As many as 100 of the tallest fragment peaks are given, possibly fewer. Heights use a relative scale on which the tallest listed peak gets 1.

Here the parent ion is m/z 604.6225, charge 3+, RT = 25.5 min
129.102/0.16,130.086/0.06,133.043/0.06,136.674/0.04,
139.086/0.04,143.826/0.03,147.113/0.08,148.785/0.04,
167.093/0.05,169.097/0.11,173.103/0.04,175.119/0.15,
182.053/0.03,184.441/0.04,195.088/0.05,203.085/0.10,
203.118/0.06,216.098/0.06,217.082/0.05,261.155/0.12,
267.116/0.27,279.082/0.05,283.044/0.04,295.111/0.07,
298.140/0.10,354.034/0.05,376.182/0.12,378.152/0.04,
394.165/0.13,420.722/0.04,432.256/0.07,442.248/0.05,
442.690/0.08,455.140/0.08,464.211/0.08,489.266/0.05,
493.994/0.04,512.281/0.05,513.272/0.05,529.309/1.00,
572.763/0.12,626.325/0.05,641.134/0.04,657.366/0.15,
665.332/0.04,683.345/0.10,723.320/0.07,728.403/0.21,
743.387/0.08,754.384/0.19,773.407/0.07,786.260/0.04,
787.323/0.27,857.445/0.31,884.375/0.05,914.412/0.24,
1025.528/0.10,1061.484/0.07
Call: MM[Oxidation]VGHTNPAEAQPGTVR
Assignment confidence: 55%
Not ruled out: M[Oxidation]MVGHTNPAEAQPGTVR 45%
The fragments leave the site open.
Protein: Nucleoside diphosphate kinase (NME4, A0A671W9T0); Position in protein: 129-145
Peak annotations under the best match: y1 (175.12), y4 (432.26), y5 (529.31), y6 (657.37), y7 (728.40), y8 (857.45), y10 (1025.53), y10++ (513.27), b2 (279.08), b3 (378.15), b7 (787.32), b7++ (394.17), b8 (884.38), b8++ (442.69), y5-NH3 (512.28), b7-CH4SO (723.32), internal-GH-CO (167.09), internal-PA (169.10), internal-GH (195.09), internal-TN (216.10), internal-PAE (298.14)

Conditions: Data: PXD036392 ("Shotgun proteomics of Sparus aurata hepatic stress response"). Species sampled: Sparus aurata. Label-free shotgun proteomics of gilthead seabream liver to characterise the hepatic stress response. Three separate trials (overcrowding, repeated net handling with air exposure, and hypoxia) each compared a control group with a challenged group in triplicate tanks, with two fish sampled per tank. Sample details: material: liver; trial: net handling; time: 45 days. Digestion of the proteins employed trypsin. Measured on Q Exactive.